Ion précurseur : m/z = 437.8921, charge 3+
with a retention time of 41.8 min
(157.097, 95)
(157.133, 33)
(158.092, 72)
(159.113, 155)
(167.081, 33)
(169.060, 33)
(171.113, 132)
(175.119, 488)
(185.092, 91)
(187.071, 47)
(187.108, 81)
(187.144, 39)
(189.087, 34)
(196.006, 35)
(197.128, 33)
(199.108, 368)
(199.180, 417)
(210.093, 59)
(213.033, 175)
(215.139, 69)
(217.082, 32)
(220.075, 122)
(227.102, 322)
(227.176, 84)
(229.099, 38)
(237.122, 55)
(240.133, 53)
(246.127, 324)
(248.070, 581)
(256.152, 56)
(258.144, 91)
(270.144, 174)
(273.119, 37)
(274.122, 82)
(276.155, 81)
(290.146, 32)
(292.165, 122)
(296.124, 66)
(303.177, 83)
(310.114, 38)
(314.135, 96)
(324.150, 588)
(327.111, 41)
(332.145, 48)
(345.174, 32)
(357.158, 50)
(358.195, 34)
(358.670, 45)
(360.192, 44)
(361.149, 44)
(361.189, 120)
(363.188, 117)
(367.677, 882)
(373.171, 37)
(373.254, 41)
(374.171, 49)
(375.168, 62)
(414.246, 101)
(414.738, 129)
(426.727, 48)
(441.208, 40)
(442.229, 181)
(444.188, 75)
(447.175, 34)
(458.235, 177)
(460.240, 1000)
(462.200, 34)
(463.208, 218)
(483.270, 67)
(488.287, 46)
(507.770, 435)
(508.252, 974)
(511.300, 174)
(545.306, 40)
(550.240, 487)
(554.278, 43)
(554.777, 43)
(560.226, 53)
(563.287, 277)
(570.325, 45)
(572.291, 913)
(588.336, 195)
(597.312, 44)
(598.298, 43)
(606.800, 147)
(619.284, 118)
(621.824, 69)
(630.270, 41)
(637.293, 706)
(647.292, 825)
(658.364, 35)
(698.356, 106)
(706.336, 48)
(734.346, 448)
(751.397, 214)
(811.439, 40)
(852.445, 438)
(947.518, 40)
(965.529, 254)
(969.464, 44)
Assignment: VSC[Carbamidomethyl]LTYKPSEK (99%)
PTMs: carbamidomethylation on C3; Theoretical neutral mass: 1310.6540 Da; Precursor mass error: +0.3 ppm; Bonds covered: 9 of 10; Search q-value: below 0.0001; Neutral mass: 1310.654 Da; Order not fixed by the main ion series: E10-K11
Identified fragments: a2 at 159.113; b2 at 187.108; y2-H2O at 258.144; y2 at 276.155; int PSE-H2O at 296.124; int PSE at 314.135; y3-H2O at 345.174; int C[Carbamidomethyl]LT-H2O at 357.158; y3 at 363.188; int C[Carbamidomethyl]LT at 375.168; y7^2 at 426.727; y4-H2O at 442.229; y4 at 460.240; int SC[Carbamidomethyl]LT at 462.200; y8^2 at 483.270; y9-H2O^2 at 554.278; y9-H2O^2 iso1 at 554.777; y9^2 at 563.287; y5-H2O at 570.325; y5 at 588.336; y10^2 at 606.800; y6 at 751.397; y8-H2O at 947.518; y8 at 965.529
Another precursor seems to contribute: LLPSC[Carbamidomethyl]AGR, 2+, precursor 437.23. Ions: y1 at 175.119; b2 at 227.176; y3 at 303.177; y4 at 463.208; y5 at 550.240; y6 at 647.292

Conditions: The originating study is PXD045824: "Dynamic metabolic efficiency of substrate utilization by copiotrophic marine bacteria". Species listed for the study: Alteromonas macleodii and Ruegeria pomeroyi DSS-3. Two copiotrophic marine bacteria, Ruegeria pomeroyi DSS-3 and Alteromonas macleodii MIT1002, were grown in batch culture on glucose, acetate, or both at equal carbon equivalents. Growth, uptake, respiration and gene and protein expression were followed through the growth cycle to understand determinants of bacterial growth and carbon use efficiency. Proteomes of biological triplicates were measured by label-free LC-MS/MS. Recorded for this sample: strain: DSS-3; material: cells; medium: glucose + acetate. Peptides were produced with trypsin as the protease. Instrument: Orbitrap Fusion.